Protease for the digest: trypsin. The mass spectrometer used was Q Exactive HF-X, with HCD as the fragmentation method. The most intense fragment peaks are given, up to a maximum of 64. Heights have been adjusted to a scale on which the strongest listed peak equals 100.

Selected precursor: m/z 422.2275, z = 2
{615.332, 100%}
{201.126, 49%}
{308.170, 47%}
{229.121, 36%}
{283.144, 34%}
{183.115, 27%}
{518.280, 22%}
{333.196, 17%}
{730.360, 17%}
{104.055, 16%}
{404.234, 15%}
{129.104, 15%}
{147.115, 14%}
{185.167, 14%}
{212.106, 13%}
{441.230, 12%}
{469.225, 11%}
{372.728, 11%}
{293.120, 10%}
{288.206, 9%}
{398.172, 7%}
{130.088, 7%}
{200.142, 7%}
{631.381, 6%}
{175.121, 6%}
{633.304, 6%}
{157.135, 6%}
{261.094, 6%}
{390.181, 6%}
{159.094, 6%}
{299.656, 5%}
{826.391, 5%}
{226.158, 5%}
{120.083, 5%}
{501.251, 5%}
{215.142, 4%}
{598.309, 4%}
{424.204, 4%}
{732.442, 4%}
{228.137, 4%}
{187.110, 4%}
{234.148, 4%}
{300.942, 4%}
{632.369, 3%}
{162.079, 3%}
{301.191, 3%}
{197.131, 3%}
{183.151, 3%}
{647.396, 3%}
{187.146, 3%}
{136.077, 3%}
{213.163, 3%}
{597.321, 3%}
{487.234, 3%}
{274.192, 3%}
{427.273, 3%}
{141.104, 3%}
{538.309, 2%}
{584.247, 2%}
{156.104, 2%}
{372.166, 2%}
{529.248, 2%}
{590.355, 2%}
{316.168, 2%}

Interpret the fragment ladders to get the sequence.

Precursor m/z = 422.2275, charge = 2+, neutral mass = 842.440 Da.

y ions read from the C-terminal end; the starting point is water plus a proton (19.018):
y1 147.115: +128.097 = K
y2 333.196: +186.081 = W
y3 404.234: +71.038 = A
y4 518.280: +114.046 = N
y5 615.332: +97.052 = P
y6 730.360: +115.028 = D
From the final y ion to the full peptide (MH+): 113.09 = L/I

Peptide matched to the spectrum: IDPNAWK, computed mass 842.429 Da. Telling L from I takes more than these masses.

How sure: confident
Peak assignments: [(129.104, "y1-H2O"), (130.088, "y1-NH3"), (147.115, "y1"), (159.094, "imm. W"), (201.126, "a2"), (212.106, "int PN"), (229.121, "b2"), (283.144, "int PNA"), (299.656, "y5-NH3 2+"), (308.170, "y5 2+"), (316.168, "y2-NH3"), (333.196, "y2"), (398.172, "int DPNA"), (404.234, "y3"), (469.225, "int PNAW"), (501.251, "y4-NH3"), (518.280, "y4"), (598.309, "y5-NH3"), (615.332, "y5"), (730.360, "y6")]